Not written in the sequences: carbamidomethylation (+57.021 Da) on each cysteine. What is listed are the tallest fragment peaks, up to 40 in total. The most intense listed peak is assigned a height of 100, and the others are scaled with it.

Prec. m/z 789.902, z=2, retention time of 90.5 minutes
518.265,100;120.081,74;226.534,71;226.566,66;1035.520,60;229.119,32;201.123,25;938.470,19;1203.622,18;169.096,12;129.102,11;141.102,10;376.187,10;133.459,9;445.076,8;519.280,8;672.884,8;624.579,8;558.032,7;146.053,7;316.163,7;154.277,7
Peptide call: DLFPAPPFVNYGNK, 90%
Backbone bonds with an ion: 4 of 13 | Residues the ladder does not order: D1-L2, P4-A5, P7-K14
Explained peaks: 120.081 -> immonium F, 129.102 -> y1-H2O, 141.102 -> int. PA-CO, 169.096 -> int. PA, 201.123 -> a2, 229.119 -> b2, 316.163 -> int. FPA, 376.187 -> b3, 518.265 -> y9^2, 938.470 -> y8, 1035.520 -> y9, 1203.622 -> y11

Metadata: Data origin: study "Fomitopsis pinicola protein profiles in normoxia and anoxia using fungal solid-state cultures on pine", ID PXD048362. Taxonomy: Fomitopsis pinicola. The proteins were cleaved with trypsin. Data acquired on Orbitrap Exploris 480.